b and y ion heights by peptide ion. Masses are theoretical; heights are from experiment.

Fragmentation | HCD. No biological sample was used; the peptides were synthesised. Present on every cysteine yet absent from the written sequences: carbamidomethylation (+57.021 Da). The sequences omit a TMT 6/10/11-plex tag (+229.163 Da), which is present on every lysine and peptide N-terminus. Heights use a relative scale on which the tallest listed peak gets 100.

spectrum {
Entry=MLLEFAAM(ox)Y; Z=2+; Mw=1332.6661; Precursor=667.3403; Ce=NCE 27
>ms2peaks
182.081:4.0 [y1+]
329.117:49.0 [y2+]
361.211:3.0 [b1+]
400.154:14.0 [y3+]
471.191:4.0 [y4+]
474.295:5.0 [b2+]
587.379:11.0 [b3+]
618.259:3.0 [y5+]
716.421:56.0 [b4+]
863.490:60.0 [b5+]
934.527:81.0 [b6+]
1005.564:100.0 [b7+]
1152.599:8.0 [b8+]
}

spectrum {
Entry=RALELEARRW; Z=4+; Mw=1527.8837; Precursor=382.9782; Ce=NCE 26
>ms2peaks
193.639:4.0 [b1++]
229.158:1.0 [b2++]
285.700:2.0 [b3++]
294.672:100.0 [y4++]
350.221:24.0 [b4++]
359.193:2.0 [y5++]
361.198:2.0 [y2+]
390.238:2.0 [b8+++]
406.763:16.0 [b5++]
415.735:13.0 [y6++]
442.272:4.0 [b9+++]
471.285:75.0 [b6++]
480.257:14.0 [y7++]
536.799:4.0 [y8++]
572.317:5.0 [y9++]
584.854:1.0 [b8++]
699.435:2.0 [b4+]
812.519:1.0 [b5+]
}

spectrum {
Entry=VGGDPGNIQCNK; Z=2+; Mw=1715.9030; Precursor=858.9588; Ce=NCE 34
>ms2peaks
329.239:16.0 [b1+]
376.276:9.0 [y1+]
386.260:5.0 [b2+]
443.282:5.0 [b3+]
490.319:6.0 [y2+]
558.308:100.0 [b4+]
580.308:3.0 [y8++]
650.349:11.0 [y3+]
712.383:2.0 [b6+]
778.408:11.0 [y4+]
826.426:7.0 [b7+]
891.492:3.0 [y5+]
939.510:4.0 [b8+]
1005.535:3.0 [y6+]
1062.556:1.0 [y7+]
1067.568:2.0 [b9+]
1159.609:32.0 [y8+]
1388.679:3.0 [y11+]
}

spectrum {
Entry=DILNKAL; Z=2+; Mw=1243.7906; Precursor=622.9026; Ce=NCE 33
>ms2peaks
132.102:3.0 [y1+]
203.139:4.0 [y2+]
345.197:67.0 [b1+]
458.281:35.0 [b2+]
521.837:57.0 [b5++]
557.355:100.0 [b6++]
560.397:14.0 [y3+]
571.365:26.0 [b3+]
674.440:26.0 [y4+]
685.408:13.0 [b4+]
787.524:34.0 [y5+]
900.608:23.0 [y6+]
}

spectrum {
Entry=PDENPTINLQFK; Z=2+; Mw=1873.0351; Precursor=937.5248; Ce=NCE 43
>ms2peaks
327.223:1.0 [b1+]
376.276:41.0 [y1+]
442.250:100.0 [b2+]
523.344:32.0 [y2+]
571.292:36.0 [b3+]
651.403:13.0 [y3+]
685.335:43.0 [b4+]
764.487:7.0 [y4+]
782.388:8.0 [b5+]
878.530:9.0 [y5+]
883.436:15.0 [b6+]
991.614:2.0 [y6+]
996.520:5.0 [b7+]
1110.563:9.0 [b8+]
1189.714:4.0 [y8+]
1223.647:2.0 [b9+]
}

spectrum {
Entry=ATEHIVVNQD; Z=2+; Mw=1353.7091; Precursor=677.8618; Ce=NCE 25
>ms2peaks
262.103:33.0 [y2+]
301.207:6.0 [b1+]
376.146:54.0 [y3+]
391.224:48.0 [b5++]
440.758:79.0 [b6++]
475.215:21.0 [y4+]
490.292:60.0 [b7++]
531.298:8.0 [b3+]
547.314:70.0 [b8++]
574.283:12.0 [y5+]
611.343:100.0 [b9++]
668.357:39.0 [b4+]
781.441:39.0 [b5+]
880.509:74.0 [b6+]
979.577:67.0 [b7+]
1093.620:15.0 [b8+]
}

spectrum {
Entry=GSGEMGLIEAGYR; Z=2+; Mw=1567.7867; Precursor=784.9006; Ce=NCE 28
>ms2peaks
175.119:51.0 [y1+]
287.192:18.0 [b1+]
338.182:4.0 [y2+]
374.224:14.0 [b2+]
395.204:8.0 [y3+]
466.241:100.0 [y4+]
560.288:36.0 [b4+]
595.283:9.0 [y5+]
691.328:17.0 [b5+]
708.367:8.0 [y6+]
748.350:25.0 [b6+]
821.452:3.0 [y7+]
861.434:43.0 [b7+]
878.473:13.0 [y8+]
974.518:28.0 [b8+]
1009.514:16.0 [y9+]
1103.560:44.0 [b9+]
1174.598:8.0 [b10+]
1195.578:5.0 [y11+]
1282.610:8.0 [y12+]
}

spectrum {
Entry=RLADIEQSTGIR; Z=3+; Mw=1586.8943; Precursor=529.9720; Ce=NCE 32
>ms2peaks
175.119:26.0 [y1+]
193.639:3.0 [b1++]
250.181:1.0 [b2++]
285.700:2.0 [b3++]
288.203:1.0 [y2+]
343.213:100.0 [b4++]
345.224:6.0 [y3+]
399.755:4.0 [b5++]
446.272:10.0 [y4+]
464.277:19.0 [b6++]
528.306:17.0 [b7++]
533.304:34.0 [y5+]
570.393:2.0 [b3+]
571.822:8.0 [b8++]
622.346:3.0 [b9++]
650.857:16.0 [b10++]
661.363:28.0 [y6+]
685.419:8.0 [b4+]
707.399:6.0 [b11++]
790.405:17.0 [y7+]
798.503:2.0 [b5+]
903.489:38.0 [y8+]
927.546:6.0 [b6+]
1018.516:1.0 [y9+]
1300.706:2.0 [b10+]
}

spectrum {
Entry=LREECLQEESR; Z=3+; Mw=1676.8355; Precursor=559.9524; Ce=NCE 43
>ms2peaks
175.119:47.0 [y1+]
250.181:13.0 [b2++]
262.151:100.0 [y2+]
314.703:6.0 [b3++]
343.254:11.0 [b1+]
379.224:24.0 [b4++]
391.194:24.0 [y3+]
459.239:34.0 [b5++]
499.355:1.0 [b2+]
515.781:18.0 [b6++]
520.236:25.0 [y4+]
579.811:43.0 [b7++]
628.398:1.0 [b3+]
644.332:22.0 [b8++]
648.295:27.0 [y5+]
668.302:1.0 [y10++]
708.853:10.0 [b9++]
752.369:7.0 [b10++]
757.441:5.0 [b4+]
761.379:29.0 [y6+]
917.471:3.0 [b5+]
921.409:9.0 [y7+]
1030.555:3.0 [b6+]
1050.452:4.0 [y8+]
1158.614:2.0 [b7+]
1179.495:3.0 [y9+]
}

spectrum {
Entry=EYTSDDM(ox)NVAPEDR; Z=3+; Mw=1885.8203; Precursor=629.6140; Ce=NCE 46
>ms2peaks
175.119:100.0 [y1+]
290.146:39.0 [y2+]
516.241:39.0 [y4+]
522.276:48.0 [b2+]
587.278:43.0 [y5+]
623.324:8.0 [b3+]
686.347:10.0 [y6+]
800.390:12.0 [y7+]
825.383:14.0 [b5+]
940.410:8.0 [b6+]
}

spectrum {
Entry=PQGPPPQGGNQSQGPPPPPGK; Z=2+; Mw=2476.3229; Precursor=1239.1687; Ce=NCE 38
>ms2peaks
376.276:16.0 [y1+]
433.297:7.0 [y2+]
455.282:36.0 [b2+]
512.303:58.0 [b3+]
530.350:35.0 [y3+]
609.356:26.0 [b4+]
627.403:100.0 [y4+]
706.409:7.0 [b5+]
724.456:96.0 [y5+]
821.508:59.0 [y6+]
886.468:2.0 [y16++]
918.561:26.0 [y7+]
931.520:28.0 [b7+]
934.994:4.0 [y17++]
975.582:18.0 [y8+]
983.521:8.0 [y18++]
988.541:13.0 [b8+]
1012.032:3.0 [y19++]
1045.563:9.0 [b9+]
1103.641:4.0 [y9+]
1159.606:12.0 [b10+]
1190.673:3.0 [y10+]
1287.664:11.0 [b11+]
1374.696:6.0 [b12+]
1502.755:5.0 [b13+]
1546.818:2.0 [y14+]
1559.776:12.0 [b14+]
1656.829:2.0 [b15+]
}